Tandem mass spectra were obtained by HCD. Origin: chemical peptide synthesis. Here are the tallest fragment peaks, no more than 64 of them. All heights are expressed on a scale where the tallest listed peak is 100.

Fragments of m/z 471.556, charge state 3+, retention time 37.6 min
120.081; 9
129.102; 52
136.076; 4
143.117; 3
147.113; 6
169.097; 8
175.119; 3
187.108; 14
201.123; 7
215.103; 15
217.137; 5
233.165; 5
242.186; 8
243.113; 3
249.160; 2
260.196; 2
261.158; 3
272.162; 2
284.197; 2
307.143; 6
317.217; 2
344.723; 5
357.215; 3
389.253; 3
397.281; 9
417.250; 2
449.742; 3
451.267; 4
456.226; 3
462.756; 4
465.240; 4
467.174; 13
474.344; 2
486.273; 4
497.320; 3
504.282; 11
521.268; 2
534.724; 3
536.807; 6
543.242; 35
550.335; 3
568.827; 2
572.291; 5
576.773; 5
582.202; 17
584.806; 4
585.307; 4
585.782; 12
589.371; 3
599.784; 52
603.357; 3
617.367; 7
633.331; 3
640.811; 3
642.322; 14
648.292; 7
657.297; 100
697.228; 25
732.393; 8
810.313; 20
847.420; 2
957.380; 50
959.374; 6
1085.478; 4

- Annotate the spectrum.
  147.11	y1
307.14	y2
467.17	y3
582.20	y4
697.23	y5
810.31	y6
957.38	y7
1085.48	y8
543.24	y8++
599.78	y9++
657.30	y10++
215.10	b2
129.10	y1-H2O
534.72	y8-NH3++
648.29	y10-H2O++
465.24	b8-NH3++
187.11	a2
233.17	FL-CO internal
242.19	LK internal
261.16	FL internal
357.22	DLK internal
389.25	LKF internal
504.28	DLKF internal
120.08	immonium F

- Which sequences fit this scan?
  VDLKFLDDC[Carbamidomethyl]C[Carbamidomethyl]K (secure)

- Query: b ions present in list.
  b2.